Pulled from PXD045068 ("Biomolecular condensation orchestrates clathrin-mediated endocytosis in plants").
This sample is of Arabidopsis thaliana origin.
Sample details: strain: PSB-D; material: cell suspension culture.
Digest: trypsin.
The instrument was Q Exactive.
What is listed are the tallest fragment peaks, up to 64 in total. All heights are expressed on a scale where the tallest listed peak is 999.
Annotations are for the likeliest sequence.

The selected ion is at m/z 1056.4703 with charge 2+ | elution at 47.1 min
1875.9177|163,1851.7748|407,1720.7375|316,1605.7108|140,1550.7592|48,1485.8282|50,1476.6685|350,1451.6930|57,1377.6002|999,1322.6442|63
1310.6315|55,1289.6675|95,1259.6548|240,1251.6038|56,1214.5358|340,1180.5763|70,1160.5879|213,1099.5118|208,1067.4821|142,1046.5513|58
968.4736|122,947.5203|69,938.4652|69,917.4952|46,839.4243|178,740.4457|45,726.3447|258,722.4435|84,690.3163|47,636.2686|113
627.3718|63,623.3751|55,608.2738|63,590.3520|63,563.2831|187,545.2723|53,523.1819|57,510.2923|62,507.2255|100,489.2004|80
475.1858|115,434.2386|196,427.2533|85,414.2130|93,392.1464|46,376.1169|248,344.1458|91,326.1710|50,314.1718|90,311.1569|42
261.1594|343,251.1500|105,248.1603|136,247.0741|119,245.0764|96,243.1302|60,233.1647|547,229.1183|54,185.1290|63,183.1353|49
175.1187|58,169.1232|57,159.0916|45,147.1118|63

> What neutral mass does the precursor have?
Evaluating 2 × (m/z − 1.00728) gives 2110.926 Da.

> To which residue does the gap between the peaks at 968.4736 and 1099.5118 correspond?
Gap: 131.0382 | Match: methionine (M) | Residue mass: 131.0405

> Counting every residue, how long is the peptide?
Number of residues: 16.

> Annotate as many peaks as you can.
147.1118 y_1, 159.0916 imm(W), 229.1183 int(EV), 233.1647 a_2, 245.0764 int(DE), 247.0741 int(MD), 248.1603 y_2, 261.1594 b_2, 344.1458 int(DEV), 376.1169 int(MDE), 434.2386 y_3, 475.1858 int(MDEV), 489.2004 int(IMDE), 507.2255 b_4, 545.2723 y_4-H2O, 563.2831 y_4, 608.2738 a_5, 636.2686 b_5, 726.3447 y_5, 839.4243 y_6, 968.4736 y_7, 1099.5118 y_8, 1214.5358 y_9, 1377.6002 y_10, 1476.6685 y_11, 1605.7108 y_12, 1720.7375 y_13, 1851.7748 y_14

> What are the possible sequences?
FIMDEVYDMELYEWTK, probability 0.99

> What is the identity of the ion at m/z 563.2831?
The signal at m/z 563.2831 is annotated y_4: the last 4 residues (EWTK), charge 1+.

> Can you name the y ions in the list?
y1, y2, y3, y4, y5, y6, y7, y8, y9, y10, y11, y12, y13 and y14.